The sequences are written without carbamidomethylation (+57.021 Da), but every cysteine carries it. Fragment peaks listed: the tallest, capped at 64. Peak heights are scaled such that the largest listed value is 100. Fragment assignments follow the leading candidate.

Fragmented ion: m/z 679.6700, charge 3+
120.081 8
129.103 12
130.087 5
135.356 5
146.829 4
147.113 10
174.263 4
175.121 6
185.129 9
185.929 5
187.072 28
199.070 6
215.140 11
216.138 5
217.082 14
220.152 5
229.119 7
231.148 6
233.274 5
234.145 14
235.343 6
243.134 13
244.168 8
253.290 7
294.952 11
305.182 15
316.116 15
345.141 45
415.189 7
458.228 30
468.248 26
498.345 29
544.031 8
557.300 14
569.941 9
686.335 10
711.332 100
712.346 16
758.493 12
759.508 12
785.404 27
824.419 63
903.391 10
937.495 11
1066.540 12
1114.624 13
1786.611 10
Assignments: 129.10 -> y1-H2O, 130.09 -> y1-NH3, 147.11 -> y1, 187.07 -> internal GE, 199.07 -> b2-H2O, 215.14 -> internal EL-CO, 216.14 -> y2-H2O, 217.08 -> b2, 229.12 -> internal VE, 234.15 -> y2, 243.13 -> internal EL, 305.18 -> y3, 316.12 -> internal GEE, 345.14 -> b3, 458.23 -> b4, 468.25 -> y4, 557.30 -> b5, 686.34 -> b6, 711.33 -> y6, 785.40 -> b7, 824.42 -> y7, 937.50 -> y8, 1066.54 -> y9
Candidates, best first:
* SEQIVEVGEELINEYASK (prob. 90%)
Modifications: none | Backbone bonds with an ion: 14 of 17 | From protein: ER membrane protein complex subunit 2 (EMC2, Q15006) | Species: Homo sapiens | Observed mass: 2035.988 Da | Residues the ladder does not order: S1-E2, G8-E9, N13-E14

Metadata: Sample: Homo sapiens. Precursor fragmentation: HCD.